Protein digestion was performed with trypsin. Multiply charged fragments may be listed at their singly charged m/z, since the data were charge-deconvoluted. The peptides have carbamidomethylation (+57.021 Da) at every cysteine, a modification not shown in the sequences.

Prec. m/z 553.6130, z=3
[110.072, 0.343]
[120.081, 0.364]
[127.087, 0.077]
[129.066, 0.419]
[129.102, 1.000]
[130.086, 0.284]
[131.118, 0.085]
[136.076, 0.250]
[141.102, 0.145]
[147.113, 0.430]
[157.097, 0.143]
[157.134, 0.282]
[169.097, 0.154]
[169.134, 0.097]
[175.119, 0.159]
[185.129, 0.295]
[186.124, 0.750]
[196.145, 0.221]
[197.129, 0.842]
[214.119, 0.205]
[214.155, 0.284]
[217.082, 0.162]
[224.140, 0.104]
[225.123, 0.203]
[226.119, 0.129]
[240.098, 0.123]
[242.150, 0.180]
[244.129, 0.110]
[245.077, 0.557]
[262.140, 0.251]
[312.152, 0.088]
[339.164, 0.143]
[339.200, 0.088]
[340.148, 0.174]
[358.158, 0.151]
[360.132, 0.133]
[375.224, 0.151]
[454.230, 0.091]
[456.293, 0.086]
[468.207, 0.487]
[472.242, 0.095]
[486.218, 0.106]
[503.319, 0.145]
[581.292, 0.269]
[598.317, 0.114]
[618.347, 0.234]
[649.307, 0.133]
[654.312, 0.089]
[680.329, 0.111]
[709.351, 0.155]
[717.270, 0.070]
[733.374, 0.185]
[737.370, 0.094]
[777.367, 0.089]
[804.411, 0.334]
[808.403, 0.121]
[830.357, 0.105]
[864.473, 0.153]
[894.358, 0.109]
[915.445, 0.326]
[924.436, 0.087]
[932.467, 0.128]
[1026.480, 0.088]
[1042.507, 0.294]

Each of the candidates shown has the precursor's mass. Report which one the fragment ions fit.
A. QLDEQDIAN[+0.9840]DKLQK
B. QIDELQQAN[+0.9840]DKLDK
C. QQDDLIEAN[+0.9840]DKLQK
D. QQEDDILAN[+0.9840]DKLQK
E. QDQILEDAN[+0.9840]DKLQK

Best fit: B
b and y ions matched to peaks: 4 for A, 11 for B, 1 for C, 1 for D and 3 for E.

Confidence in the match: high, 99%
Fragment annotation:
129.10: y(1)-H2O
130.09: y(1)-NH3
147.11: y(1)
214.16: a(2)
224.14: b(2)-H2O
225.12: b(2)-NH3
242.15: b(2)
244.13: y(2)-H2O
262.14: y(2)
339.16: b(3)-H2O
340.15: b(3)-NH3
358.16: IDE internal
375.22: y(3)
468.21: b(4)-H2O
472.24: N[+0.9840]DKL internal
486.22: b(4)
503.32: y(4)
581.29: b(5)-H2O
618.35: y(5)
709.35: y(12)(2+)
733.37: y(6)
804.41: y(7)
915.45: y(8)-NH3
932.47: y(8)